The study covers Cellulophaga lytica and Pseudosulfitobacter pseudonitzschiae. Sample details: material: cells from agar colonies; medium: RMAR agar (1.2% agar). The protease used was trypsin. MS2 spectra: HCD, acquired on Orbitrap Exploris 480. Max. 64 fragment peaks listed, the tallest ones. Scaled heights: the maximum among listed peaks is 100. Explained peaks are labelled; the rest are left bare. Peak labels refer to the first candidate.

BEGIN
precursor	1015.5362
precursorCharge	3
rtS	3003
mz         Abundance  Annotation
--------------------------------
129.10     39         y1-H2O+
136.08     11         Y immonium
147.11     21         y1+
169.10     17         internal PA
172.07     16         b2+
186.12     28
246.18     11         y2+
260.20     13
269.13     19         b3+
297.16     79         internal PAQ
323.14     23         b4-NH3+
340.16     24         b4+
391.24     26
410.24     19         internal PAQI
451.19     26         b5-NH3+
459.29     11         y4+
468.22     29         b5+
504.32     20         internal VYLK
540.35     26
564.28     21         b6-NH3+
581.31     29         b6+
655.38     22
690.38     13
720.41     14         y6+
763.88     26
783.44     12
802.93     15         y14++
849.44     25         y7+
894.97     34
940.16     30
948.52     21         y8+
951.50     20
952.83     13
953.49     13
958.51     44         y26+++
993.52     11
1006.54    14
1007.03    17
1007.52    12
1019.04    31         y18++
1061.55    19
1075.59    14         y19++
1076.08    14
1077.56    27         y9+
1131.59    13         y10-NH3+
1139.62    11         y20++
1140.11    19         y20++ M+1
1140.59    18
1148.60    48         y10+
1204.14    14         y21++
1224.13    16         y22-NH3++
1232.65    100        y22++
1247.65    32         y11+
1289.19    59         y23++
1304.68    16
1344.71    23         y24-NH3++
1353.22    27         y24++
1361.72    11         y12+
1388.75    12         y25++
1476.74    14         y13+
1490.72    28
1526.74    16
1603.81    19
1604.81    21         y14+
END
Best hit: GNPAQIGEQIGVYLKDNVAEVENFNVVK - 0.90
Elemental formula: C135H214N36O44
Share of listed intensity explained: 69%
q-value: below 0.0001
Neutral mass: 3043.587 Da
Order not fixed by the main ion series: G1-N2, G11-L14, N23-F24, N25-V26